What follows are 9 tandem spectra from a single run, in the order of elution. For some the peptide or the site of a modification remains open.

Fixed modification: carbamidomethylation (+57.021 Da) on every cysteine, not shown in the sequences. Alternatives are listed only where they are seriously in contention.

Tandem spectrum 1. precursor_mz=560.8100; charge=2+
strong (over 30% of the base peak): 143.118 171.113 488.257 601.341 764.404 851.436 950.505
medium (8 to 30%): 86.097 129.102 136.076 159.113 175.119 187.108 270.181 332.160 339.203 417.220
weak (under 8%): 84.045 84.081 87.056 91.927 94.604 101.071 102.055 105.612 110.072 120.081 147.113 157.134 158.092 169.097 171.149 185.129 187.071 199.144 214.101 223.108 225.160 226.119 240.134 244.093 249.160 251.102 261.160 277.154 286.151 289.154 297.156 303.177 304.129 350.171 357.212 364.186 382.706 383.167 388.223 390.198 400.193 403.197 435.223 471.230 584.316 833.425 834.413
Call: not identified
Measured neutral mass: 1119.605 Da

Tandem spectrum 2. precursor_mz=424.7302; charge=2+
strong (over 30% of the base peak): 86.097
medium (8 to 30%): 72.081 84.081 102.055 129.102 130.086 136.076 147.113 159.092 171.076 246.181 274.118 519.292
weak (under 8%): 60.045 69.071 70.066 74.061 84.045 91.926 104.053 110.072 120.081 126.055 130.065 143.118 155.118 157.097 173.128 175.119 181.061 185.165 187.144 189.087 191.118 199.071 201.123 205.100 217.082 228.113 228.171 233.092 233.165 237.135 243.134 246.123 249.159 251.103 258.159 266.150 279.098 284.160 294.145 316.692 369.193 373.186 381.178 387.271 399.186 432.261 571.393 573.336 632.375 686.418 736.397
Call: ESISWVK
Reliability: fairly confident
Elemental formula: C39H61N9O12 | Theoretical neutral mass: 847.4440 Da | Measured neutral mass: 847.446 Da
Interpreted peaks:
| m/z | ion |
|---|---|
| 147.113 | y1 |
| 246.181 | y2 |
| 432.261 | y3 |
| 519.292 | y4 |
| 632.375 | y5 |
| 316.692 | y5++ |
| 217.082 | b2 |
| 129.102 | y1-H2O |
| 130.086 | y1-NH3 |
| 228.171 | y2-H2O |
| 199.071 | b2-H2O |
| 399.186 | b4-H2O |
| 102.055 | a1 |
| 189.087 | a2 |
| 173.128 | SI-CO internal |
| 201.123 | SI internal |
| 246.123 | SW-CO internal |
| 274.118 | SW internal |
| 373.186 | SWV internal |
| 60.045 | imm S |
| 72.081 | imm V |
| 84.045 | imm E-H2O |
| 84.081 | imm K-NH3 |
| 86.097 | imm L/I |
| 159.092 | imm W |

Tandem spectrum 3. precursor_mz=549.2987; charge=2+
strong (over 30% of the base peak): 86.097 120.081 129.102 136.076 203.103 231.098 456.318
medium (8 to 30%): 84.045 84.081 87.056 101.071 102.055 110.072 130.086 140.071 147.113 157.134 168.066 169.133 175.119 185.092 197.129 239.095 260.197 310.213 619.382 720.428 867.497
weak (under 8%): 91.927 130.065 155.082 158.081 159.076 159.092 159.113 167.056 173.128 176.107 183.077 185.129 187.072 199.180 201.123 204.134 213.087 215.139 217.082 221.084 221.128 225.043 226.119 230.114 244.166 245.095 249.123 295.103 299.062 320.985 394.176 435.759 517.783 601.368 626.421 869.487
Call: TEFTYPVIK
Reliability: fairly confident
Elemental formula: C53H80N10O15 | Theoretical neutral mass: 1096.5805 Da | Measured neutral mass: 1096.583 Da
Interpreted peaks:
| m/z | ion |
|---|---|
| 147.113 | y1 |
| 260.197 | y2 |
| 456.318 | y4 |
| 619.382 | y5 |
| 720.428 | y6 |
| 867.497 | y7 |
| 231.098 | b2 |
| 129.102 | y1-H2O |
| 130.086 | y1-NH3 |
| 213.087 | b2-H2O |
| 203.103 | a2 |
| 169.133 | PV-CO internal |
| 197.129 | PV internal |
| 221.128 | FT-CO internal |
| 249.123 | FT internal |
| 310.213 | PVI internal |
| 84.045 | imm E-H2O |
| 84.081 | imm K-NH3 |
| 86.097 | imm L/I |
| 102.055 | imm E |
| 120.081 | imm F |
| 136.076 | imm Y |

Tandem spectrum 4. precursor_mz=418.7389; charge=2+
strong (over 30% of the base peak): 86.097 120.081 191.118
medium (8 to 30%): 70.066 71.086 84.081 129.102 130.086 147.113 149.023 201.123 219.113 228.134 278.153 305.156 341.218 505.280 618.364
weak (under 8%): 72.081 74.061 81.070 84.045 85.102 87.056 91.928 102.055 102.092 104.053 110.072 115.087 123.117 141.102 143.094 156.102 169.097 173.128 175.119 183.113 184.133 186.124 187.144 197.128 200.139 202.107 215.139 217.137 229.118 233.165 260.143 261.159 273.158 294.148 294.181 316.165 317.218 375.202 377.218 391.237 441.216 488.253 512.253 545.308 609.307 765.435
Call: AFLNLMK
Reliability: confident
Elemental formula: C39H65N9O9S | Theoretical neutral mass: 835.4626 Da | Measured neutral mass: 835.463 Da
Interpreted peaks:
| m/z | ion |
|---|---|
| 147.113 | y1 |
| 278.153 | y2 |
| 391.237 | y3 |
| 505.280 | y4 |
| 618.364 | y5 |
| 765.435 | y6 |
| 219.113 | b2 |
| 129.102 | y1-H2O |
| 130.086 | y1-NH3 |
| 260.143 | y2-H2O |
| 488.253 | y4-NH3 |
| 191.118 | a2 |
| 200.139 | LN-CO internal |
| 228.134 | LN internal |
| 233.165 | FL-CO internal |
| 261.159 | FL internal |
| 341.218 | LNL internal |
| 375.202 | FLN internal |
| 84.081 | imm K-NH3 |
| 86.097 | imm L/I |
| 87.056 | imm N |
| 104.053 | imm M |
| 120.081 | imm F |

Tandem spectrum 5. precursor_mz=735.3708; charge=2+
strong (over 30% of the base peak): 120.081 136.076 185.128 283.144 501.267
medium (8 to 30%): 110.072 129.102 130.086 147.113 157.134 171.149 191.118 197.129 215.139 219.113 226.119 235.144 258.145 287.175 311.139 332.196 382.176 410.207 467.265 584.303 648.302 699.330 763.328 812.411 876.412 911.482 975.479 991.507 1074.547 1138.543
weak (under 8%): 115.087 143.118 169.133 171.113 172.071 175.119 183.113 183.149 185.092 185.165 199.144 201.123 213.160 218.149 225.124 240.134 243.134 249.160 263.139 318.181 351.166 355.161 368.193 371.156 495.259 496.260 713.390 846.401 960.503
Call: LAFYVLDM(+15.99)PQEK
Reliability: confident
Elemental formula: C68H104N14O20S | Theoretical neutral mass: 1468.7272 Da | Measured neutral mass: 1468.727 Da
Interpreted peaks:
| m/z | ion |
|---|---|
| 147.113 | y1 |
| 501.267 | y4 |
| 648.302 | y5 |
| 763.328 | y6 |
| 876.412 | y7 |
| 975.479 | y8 |
| 1138.543 | y9 |
| 185.128 | b2 |
| 332.196 | b3 |
| 495.259 | b4 |
| 129.102 | y1-H2O |
| 130.086 | y1-NH3 |
| 258.145 | y2-H2O |
| 584.303 | y5-CH4SO |
| 699.330 | y6-CH4SO |
| 812.411 | y7-CH4SO |
| 911.482 | y8-CH4SO |
| 1074.547 | y9-CH4SO |
| 157.134 | a2 |
| 467.265 | a4 |
| 185.165 | VL-CO internal |
| 191.118 | AF-CO internal |
| 213.160 | VL internal |
| 219.113 | AF internal |
| 226.119 | PQ internal |
| 235.144 | YV-CO internal |
| 263.139 | YV internal |
| 283.144 | FY-CO internal |
| 311.139 | FY internal |
| 355.161 | PQE internal |
| 382.176 | AFY internal |
| 410.207 | FYV internal |
| 120.081 | imm F |
| 136.076 | imm Y |

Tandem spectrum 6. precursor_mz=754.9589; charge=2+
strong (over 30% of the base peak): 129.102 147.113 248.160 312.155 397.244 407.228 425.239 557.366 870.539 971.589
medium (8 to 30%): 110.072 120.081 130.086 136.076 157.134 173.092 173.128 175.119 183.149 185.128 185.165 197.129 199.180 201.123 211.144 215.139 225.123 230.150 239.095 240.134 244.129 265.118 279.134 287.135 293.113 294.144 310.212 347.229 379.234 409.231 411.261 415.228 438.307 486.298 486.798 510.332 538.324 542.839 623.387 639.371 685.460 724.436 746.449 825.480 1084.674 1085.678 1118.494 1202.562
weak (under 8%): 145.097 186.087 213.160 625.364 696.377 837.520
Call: unknown
Measured neutral mass: 1507.903 Da

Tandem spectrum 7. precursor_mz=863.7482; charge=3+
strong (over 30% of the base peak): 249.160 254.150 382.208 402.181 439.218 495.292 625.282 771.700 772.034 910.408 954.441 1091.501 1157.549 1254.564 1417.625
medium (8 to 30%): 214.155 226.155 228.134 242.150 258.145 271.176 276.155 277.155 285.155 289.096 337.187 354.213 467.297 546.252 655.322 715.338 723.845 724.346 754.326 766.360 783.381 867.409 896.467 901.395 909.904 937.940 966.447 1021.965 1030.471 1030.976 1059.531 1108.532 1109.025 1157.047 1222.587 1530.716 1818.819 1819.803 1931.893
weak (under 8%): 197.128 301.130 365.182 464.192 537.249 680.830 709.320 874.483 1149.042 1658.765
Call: unassigned
Measured neutral mass: 2588.223 Da

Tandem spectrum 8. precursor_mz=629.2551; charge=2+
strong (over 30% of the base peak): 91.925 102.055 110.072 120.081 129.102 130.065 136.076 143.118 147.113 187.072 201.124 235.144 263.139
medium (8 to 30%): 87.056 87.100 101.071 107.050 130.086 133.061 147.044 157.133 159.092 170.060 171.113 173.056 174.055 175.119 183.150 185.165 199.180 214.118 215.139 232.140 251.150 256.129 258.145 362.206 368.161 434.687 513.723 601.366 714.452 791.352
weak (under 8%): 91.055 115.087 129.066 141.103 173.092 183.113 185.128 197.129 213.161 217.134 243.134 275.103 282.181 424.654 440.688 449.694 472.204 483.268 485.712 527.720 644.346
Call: no confident match
Measured neutral mass: 1256.496 Da

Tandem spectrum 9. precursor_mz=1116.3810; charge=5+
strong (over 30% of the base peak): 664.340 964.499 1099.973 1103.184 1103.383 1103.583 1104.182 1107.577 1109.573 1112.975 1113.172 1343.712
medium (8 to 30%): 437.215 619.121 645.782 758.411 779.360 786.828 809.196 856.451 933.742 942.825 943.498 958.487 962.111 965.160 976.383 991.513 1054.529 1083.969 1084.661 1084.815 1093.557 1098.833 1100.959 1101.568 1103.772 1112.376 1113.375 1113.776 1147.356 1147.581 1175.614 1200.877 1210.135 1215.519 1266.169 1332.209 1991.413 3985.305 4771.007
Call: unassigned
Measured neutral mass: 5576.869 Da

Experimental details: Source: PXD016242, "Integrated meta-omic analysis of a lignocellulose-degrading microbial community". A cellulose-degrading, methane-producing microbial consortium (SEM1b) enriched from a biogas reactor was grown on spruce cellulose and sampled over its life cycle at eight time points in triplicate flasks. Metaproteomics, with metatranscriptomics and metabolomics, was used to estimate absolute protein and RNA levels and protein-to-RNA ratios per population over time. Sample details: organism: SEM1b microbial consortium (Ruminiclostridium thermocellum, Coprothermobacter proteolyticus, Methanothermobacter thermautotrophicus and others); material: cells from culture; medium: spruce cellulose medium; time: 13 h. The proteins underwent trypsin digestion. The mass spectrometer used was Q Exactive, with HCD as the fragmentation method.